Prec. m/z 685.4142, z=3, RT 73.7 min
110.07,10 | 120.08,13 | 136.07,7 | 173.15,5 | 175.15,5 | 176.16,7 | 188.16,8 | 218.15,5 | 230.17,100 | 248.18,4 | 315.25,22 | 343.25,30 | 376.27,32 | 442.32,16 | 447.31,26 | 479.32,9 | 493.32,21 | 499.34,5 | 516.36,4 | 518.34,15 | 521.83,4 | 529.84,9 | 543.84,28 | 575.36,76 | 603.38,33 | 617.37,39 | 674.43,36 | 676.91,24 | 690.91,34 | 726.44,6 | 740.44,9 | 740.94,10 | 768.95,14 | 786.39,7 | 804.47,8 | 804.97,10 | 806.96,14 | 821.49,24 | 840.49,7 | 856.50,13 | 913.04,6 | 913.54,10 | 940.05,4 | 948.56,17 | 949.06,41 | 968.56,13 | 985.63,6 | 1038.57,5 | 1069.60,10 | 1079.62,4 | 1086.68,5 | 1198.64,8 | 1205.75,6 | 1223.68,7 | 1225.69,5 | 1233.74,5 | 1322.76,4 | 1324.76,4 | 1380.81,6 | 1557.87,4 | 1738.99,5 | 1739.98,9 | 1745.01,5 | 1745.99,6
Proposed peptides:
#1 (tmt)-LVGK(tmt)ETFFVGAAK(tmt) (0.99)
PTMs: a TMT 6/10/11-plex tag on the N-terminus, a TMT 6/10/11-plex tag on K4 and a TMT 6/10/11-plex tag on K13
Formula: C89[13C]12H163N18[15N]3O23
Theoretical neutral mass: 2053.2544 Da
Error: -16.4 ppm
Cleavages seen: 12 of 12
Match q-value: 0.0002
Peak labels:
110.07,10 "?" | 120.08,13 "imm F" | 136.07,7 "?" | 173.15,5 "?" | 175.15,5 "?" | 176.16,7 "?" | 188.16,8 "?" | 218.15,5 "?" | 230.17,100 "whole tag" | 248.18,4 "?" | 315.25,22 "a1" | 343.25,30 "b1" | 376.27,32 "y1" | 442.32,16 "b2" | 447.31,26 "y2" | 479.32,9 "?" | 493.32,21 "b5^2" | 499.34,5 "b3" | 516.36,4 "?" | 518.34,15 "y3" | 521.83,4 "?" | 529.84,9 "?" | 543.84,28 "b6^2" | 575.36,76 "y4" | 603.38,33 "?" | 617.37,39 "b7^2" | 674.43,36 "y5" | 676.91,24 "?" | 690.91,34 "b8^2" | 726.44,6 "?" | 740.44,9 "b9^2" | 740.94,10 "b9^2 M+1" | 768.95,14 "b10^2" | 786.39,7 "?" | 804.47,8 "b11^2" | 804.97,10 "b11^2 M+1" | 806.96,14 "y11^2" | 821.49,24 "y6" | 840.49,7 "?" | 856.50,13 "y12^2" | 913.04,6 "?" | 913.54,10 "?" | 940.05,4 "?" | 948.56,17 "?" | 949.06,41 "?" | 968.56,13 "y7" | 985.63,6 "b5" | 1038.57,5 "?" | 1069.60,10 "y8" | 1079.62,4 "?" | 1086.68,5 "b6" | 1198.64,8 "y9" | 1205.75,6 "a7" | 1223.68,7 "?" | 1225.69,5 "?" | 1233.74,5 "b7" | 1322.76,4 "?" | 1324.76,4 "?" | 1380.81,6 "b8" | 1557.87,4 "?" | 1738.99,5 "?" | 1739.98,9 "?" | 1745.01,5 "?" | 1745.99,6 "?"

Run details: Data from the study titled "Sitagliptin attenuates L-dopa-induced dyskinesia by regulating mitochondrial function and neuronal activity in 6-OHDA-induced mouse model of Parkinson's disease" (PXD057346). The sample derives from Mus musculus. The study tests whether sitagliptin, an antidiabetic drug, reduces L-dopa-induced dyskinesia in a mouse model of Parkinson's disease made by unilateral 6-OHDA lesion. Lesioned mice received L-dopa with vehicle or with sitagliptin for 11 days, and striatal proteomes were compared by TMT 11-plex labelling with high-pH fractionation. Proteolytic enzyme: trypsin. MS/MS on Orbitrap Exploris 240, fragmentation by HCD.